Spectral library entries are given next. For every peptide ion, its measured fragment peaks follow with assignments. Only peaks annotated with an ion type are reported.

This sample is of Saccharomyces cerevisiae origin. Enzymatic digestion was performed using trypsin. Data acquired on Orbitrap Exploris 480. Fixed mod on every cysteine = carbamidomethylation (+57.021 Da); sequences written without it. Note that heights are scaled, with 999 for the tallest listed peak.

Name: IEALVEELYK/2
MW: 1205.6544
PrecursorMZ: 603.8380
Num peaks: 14
102.06 196 immonium E
129.10 999 y1-18
130.09 345 y1-17
136.08 207 immonium Y
147.11 461 y1
215.14 446 a2
243.13 428 b2
314.17 202 b3
681.34 183 y5
780.42 247 y6
893.50 113 y7
947.51 134 y8-17
964.54 361 y8
1093.59 135 y9
Est. probability: 0.90

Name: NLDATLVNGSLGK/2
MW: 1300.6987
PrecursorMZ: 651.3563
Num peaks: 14
129.10 590 y1-18
130.09 127 y1-17
147.11 177 y1
200.14 999 a2
211.11 89 b2-17
228.13 503 b2
315.17 356 a3
343.16 236 b3
575.32 188 y6
674.38 240 y7
787.46 171 y8
888.51 120 y9
959.56 193 y10
1074.60 209 y11
Est. probability: 0.99